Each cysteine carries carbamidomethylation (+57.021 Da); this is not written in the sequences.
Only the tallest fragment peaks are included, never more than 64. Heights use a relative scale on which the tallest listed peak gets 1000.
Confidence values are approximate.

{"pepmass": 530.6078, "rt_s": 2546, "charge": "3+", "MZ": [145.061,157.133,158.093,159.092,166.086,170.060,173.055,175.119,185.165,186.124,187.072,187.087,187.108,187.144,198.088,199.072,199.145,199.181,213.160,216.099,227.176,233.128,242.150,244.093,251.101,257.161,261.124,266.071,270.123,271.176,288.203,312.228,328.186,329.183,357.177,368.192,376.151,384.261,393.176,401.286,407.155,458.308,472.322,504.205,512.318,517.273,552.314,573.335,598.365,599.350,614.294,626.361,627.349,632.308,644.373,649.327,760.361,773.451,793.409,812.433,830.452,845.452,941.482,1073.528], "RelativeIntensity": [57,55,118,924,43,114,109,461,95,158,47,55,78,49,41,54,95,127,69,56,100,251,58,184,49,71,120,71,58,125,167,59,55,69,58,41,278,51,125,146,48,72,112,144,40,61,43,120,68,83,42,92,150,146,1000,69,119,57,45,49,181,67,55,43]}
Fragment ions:
y1	175.119
y2	288.203
y3	401.286
y4	472.322
y6	644.373
y7	830.452
y9	1073.528
b3	257.161
b5	517.273
b6	632.308
b7	760.361
y1-NH3	158.093
y2-NH3	271.176
y3-NH3	384.261
y5-NH3	512.318
y6-NH3	627.349
y8-NH3	941.482
b6-H2O	614.294
int(N(+0.98)G-CO)	145.061
int(N(+0.98)G)	173.055
int(GK)	186.124
int(LL-CO)	199.181
int(DQ-CO)	216.099
int(LL)	227.176
int(PY-CO)	233.128
int(GAL)	242.150
int(DQ)	244.093
int(PY)	261.124
int(N(+0.98)GAL)	357.177
int(PYD)	376.151
int(YDQ)	407.155
int(PYDQ)	504.205
imm(W)	159.092
Call: AGKPYDQWN(+0.98)GALLR - 0.95
Calculated mass: 1588.7998 Da
Error: +1.1 ppm
Bonds covered: 9 of 13
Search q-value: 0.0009
Protein: UDP-glucose 4-epimerase (MMYC01_205873, A0A175W562)
Protein positions: 181-194
Species: Madurella mycetomatis
Stretches of unproven order: A1-K3, P4-Y5, N9-G10

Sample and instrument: Biological source: Madurella mycetomatis. Enzymatic digestion was performed using trypsin. Acquisition details: instrument Q Exactive, fragmentation HCD.